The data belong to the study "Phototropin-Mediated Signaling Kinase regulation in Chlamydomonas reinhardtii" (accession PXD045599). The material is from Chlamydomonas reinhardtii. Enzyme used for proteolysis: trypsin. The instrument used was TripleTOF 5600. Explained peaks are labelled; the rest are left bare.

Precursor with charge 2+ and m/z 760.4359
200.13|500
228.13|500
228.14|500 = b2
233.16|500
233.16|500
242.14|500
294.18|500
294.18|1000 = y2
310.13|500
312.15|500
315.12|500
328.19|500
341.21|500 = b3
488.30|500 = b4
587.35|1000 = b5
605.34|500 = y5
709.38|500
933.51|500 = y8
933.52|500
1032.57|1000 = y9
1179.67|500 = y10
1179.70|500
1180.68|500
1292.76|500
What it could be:
* NILFVIQSPDVFK (confidence 99%)
Mods: none | Chemical formula: C73H114N16O19 | Explained intensity: 44% | Protein: NAC-A/B domain-containing protein (CHLRE_15g635600v5, A0A2K3CWF7) | Position in protein: 78-90 | Species: Chlamydomonas reinhardtii | Neutral mass: 1518.857 Da